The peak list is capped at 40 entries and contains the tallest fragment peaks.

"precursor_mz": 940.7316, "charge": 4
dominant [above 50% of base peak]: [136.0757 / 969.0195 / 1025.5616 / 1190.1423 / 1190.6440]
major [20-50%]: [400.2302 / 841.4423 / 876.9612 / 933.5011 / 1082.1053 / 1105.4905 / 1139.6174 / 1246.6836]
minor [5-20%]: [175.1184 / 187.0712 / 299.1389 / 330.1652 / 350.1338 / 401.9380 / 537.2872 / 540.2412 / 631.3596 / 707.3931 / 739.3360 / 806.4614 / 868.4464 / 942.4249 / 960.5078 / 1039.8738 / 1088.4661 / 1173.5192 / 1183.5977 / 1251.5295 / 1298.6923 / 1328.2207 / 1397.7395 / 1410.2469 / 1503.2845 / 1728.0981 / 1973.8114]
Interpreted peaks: 175.1184 is y1 +R, 400.2302 is y3 +PQ, 537.2872 is y4 +H, 707.3931 is y6 +AV, 806.4614 is y7 +V, 631.3596 is y11++, 841.4423 is y14++ +YQE, 876.9612 is y15++ +A, 933.5011 is y16++ +L, 969.0195 is y17++ +A, 1025.5616 is y18++ +I, 1082.1053 is y19++ +I, 1139.6174 is y20++ +D, 1190.1423 is y21++ +T, 1246.6836 is y22++ +I, 1328.2207 is y23++ +Y, 942.4249 is b9, 1105.4905 is b10 +Y, 868.4464 is y15-NH3++, 960.5078 is y17-NH3++, 540.2412 is b5-NH3, 739.3360 is b7-NH3, 1088.4661 is b10-NH3, 1251.5295 is b11-NH3, 187.0712 is int GE, 330.1652 is int ITD, 350.1338 is int GEY, 136.0757 is imm(Y), 1190.6440 is y21++ isotope
Leading candidate: LTNNNAQGEYYITDIIALAYQEGREIVAVHPQR, 0.99
Modifications: none; Elemental formula: C166H259N47O53; Share of listed intensity explained: 88%; Bond coverage: 17 of 32; Taxon: Escherichia coli; Measured neutral mass: 3758.897 Da

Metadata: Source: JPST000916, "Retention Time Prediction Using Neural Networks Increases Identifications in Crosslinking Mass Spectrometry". Organism of origin: Escherichia coli. The study develops a neural network (xiRT) to predict chromatographic retention times of crosslinked peptides and uses them to rescore crosslink identifications. Data come from a DSS-crosslinked E. coli lysate separated by SEC, SCX, hSAX and reversed-phase chromatography, and from a crosslinked Fanconi anaemia monoubiquitin ligase complex separated by SCX and reversed phase. Sample details: material: Fanconi anaemia monoubiquitin ligase complex; extract: SCX fractionation; fraction: SCX 25 to 28. Proteins were subjected to digestion with trypsin. Instrument: Q Exactive.